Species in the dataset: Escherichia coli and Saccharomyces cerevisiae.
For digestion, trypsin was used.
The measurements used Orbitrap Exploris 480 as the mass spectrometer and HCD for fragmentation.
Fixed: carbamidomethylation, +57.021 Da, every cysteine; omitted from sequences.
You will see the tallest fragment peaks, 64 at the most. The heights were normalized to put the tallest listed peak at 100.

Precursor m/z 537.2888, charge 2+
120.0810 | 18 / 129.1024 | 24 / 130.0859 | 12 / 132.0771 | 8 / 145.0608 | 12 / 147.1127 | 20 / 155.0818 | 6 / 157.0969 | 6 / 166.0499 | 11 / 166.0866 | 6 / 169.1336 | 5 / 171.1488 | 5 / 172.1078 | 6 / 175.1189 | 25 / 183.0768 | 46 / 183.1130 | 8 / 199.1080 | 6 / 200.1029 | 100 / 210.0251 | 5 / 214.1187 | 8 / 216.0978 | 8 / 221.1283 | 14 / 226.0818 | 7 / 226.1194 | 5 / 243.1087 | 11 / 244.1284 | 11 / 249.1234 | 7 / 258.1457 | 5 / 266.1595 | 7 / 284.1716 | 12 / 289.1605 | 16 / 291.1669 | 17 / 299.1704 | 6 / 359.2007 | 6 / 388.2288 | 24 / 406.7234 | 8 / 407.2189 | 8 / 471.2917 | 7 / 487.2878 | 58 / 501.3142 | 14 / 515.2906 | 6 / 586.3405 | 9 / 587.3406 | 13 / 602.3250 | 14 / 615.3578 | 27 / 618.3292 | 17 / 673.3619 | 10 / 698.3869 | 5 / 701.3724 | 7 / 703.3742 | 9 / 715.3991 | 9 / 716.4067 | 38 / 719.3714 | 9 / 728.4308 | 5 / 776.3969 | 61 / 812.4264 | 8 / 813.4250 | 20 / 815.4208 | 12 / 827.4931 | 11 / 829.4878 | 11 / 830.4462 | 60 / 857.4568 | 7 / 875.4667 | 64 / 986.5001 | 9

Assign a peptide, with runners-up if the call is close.
SGVNTNIVNR
Confidence in the match: very strong, 99%

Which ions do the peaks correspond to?
b2 145.0608, y1 175.1189, b3-H2O 226.1194, b3 244.1284, y2 289.1605, y3 388.2288, y7-H2O²⁺ 406.7234, y7-NH3²⁺ 407.2189, y4 501.3142, y5 615.3578, y6-H2O 698.3869, y6 716.4067, y7-NH3 813.4250, y7 830.4462

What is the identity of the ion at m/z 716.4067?
The identity of the m/z 716.4067 peak is y6: the last 6 residues (TNIVNR), charge 1+.

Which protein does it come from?
High-osmolarity-induced transcription protein 1 (HOT1, Q03213, Saccharomyces cerevisiae), residues 506 to 515.

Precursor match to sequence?
Since the calculated m/z is 537.2885, the error works out to +0.5 ppm.

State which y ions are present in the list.
y1, y2, y3, y4, y5, y6 and y7.